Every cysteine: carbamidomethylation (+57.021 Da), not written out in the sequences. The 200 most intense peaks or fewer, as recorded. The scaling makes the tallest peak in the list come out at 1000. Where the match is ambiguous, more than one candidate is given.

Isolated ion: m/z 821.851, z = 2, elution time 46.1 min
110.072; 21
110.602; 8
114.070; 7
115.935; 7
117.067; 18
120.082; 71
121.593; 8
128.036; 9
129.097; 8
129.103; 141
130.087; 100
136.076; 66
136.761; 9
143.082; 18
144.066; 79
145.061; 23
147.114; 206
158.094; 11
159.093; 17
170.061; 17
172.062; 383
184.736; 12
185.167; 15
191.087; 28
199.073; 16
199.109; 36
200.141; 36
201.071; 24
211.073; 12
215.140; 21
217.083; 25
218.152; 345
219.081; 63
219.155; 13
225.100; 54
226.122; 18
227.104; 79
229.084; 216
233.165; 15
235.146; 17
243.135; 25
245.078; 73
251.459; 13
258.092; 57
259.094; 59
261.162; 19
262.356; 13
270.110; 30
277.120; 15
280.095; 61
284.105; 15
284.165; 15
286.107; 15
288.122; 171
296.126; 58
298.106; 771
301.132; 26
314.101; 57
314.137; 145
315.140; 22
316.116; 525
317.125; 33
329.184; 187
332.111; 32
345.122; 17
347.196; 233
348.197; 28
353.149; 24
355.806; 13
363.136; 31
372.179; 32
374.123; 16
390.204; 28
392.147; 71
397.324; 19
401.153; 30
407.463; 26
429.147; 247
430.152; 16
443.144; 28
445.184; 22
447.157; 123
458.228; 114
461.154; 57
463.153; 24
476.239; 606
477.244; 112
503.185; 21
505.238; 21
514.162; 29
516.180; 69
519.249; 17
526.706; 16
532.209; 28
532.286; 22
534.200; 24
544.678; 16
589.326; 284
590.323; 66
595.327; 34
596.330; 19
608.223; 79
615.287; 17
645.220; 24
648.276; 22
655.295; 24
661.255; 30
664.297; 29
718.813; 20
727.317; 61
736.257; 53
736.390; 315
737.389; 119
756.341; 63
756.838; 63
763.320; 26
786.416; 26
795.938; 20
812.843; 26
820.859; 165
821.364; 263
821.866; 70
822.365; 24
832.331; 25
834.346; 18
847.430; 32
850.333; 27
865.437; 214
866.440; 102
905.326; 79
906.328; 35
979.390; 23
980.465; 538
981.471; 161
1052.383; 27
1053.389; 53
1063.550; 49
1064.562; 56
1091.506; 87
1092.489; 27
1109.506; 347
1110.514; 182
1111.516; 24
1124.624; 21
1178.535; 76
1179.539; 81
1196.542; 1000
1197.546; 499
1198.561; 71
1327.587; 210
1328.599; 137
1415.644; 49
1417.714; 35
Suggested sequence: [Acetyl]-EGSMSEDEFIEEAK
Certainty: near certain
Modified residues: acetylation on the N-terminus
Share of listed intensity explained: 78%
Source protein: Tyrosine-protein kinase BTK (BTK, Q06187)
Position in protein: 434-447
Protein's organism: Homo sapiens
Observed mass: 1641.687 Da
Stretches of unproven order: none
Annotated peaks: 147.114 = y1, 218.152 = y2, 347.196 = y3, 476.239 = y4, 589.326 = y5, 736.390 = y6, 865.437 = y7, 980.465 = y8, 1109.506 = y9, 1196.542 = y10, 1327.587 = y11, 664.297 = y11^2, 172.062 = b1, 229.084 = b2, 316.116 = b3, 447.157 = b4, 129.103 = y1-H2O, 130.087 = y1-NH3, 200.141 = y2-H2O, 329.184 = y3-H2O, 458.228 = y4-H2O, 847.430 = y7-H2O, 1091.506 = y9-H2O, 1092.489 = y9-NH3, 1178.535 = y10-H2O, 655.295 = y11-H2O^2, 727.317 = y13-H2O^2, 211.073 = b2-H2O, 298.106 = b3-H2O, 429.147 = b4-H2O, 516.180 = b5-H2O, 645.220 = b6-H2O, 144.066 = a1, 288.122 = a3, 812.843 = parent-H2O^2, 117.067 = internal GS-CO, 145.061 = internal GS, 191.087 = internal SM-CO, 199.073 = internal SE-H2O, 201.071 = internal SM-H2O, 215.140 = internal IE-CO, 217.083 = internal SE, 219.081 = internal SM, 233.165 = internal FI-CO, 243.135 = internal IE, 245.078 = internal ED, 259.094 = internal EE, 261.162 = internal FI, 277.120 = internal EF, 314.101 = internal SED-H2O, 332.111 = internal SED, 363.136 = internal GSMS, 372.179 = internal IEE, 374.123 = internal EDE, 390.204 = internal EFI, 392.147 = internal DEF, 461.154 = internal SEDE, 463.153 = internal MSED, 519.249 = internal EFIE, 120.082 = F immonium, 219.155 = y2 13C, 348.197 = y3 13C, 430.152 = b4-H2O 13C, 477.244 = y4 13C, 737.389 = y6 13C, 866.440 = y7 13C, 981.471 = y8 13C, 1110.514 = y9 13C, 1111.516 = y9 13C2, 1179.539 = y10-H2O 13C, 1197.546 = y10 13C, 1328.599 = y11 13C

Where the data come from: The sample is from Homo sapiens. Digestion was done with trypsin. Fragmentation = HCD.